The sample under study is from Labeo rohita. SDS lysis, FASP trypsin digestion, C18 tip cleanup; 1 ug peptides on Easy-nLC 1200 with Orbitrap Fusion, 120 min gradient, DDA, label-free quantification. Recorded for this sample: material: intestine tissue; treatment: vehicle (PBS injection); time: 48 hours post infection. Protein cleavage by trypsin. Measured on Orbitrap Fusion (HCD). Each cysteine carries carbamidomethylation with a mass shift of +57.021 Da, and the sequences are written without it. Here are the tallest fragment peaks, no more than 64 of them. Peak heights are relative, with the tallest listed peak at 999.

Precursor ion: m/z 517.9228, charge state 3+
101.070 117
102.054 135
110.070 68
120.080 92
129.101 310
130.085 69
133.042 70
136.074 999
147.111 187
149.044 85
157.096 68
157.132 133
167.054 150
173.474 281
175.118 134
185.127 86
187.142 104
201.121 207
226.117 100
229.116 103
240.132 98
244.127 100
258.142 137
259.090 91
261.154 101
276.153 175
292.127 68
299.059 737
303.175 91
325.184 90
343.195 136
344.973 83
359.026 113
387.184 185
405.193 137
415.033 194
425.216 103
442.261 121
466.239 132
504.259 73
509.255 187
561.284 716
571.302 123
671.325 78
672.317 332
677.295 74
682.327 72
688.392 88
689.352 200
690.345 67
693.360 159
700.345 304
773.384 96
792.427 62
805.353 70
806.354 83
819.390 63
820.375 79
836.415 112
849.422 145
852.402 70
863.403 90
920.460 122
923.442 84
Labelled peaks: 147.111 y1 | 276.153 y2 | 405.193 y3 | 504.259 y4 | 561.284 y5 | 852.402 y7 | 244.127 b2 | 343.195 b3 | 442.261 b4 | 571.302 b5 | 700.345 b6 | 863.403 b7 | 129.101 y1-H2O | 130.085 y1-NH3 | 258.142 y2-H2O | 387.184 y3-H2O | 671.325 y6-H2O | 672.317 y6-NH3 | 226.117 b2-H2O | 325.184 b3-H2O | 682.327 b6-H2O | 157.096 int GV | 201.121 int VE-CO | 229.116 int VE | 259.090 int EE | 292.127 int YQ | 101.070 Q immonium | 102.054 E immonium | 136.074 Y immonium
Assignment: DKVVEEYQGVEEK
ID confidence: very high
Molecular formula: C67H106N16O26; Calculated mass: 1550.7464 Da; Matched intensity: 54%; Protein's organism: Labeo rohita; Measured neutral mass: 1550.747 Da; Stretches of unproven order: D1-K2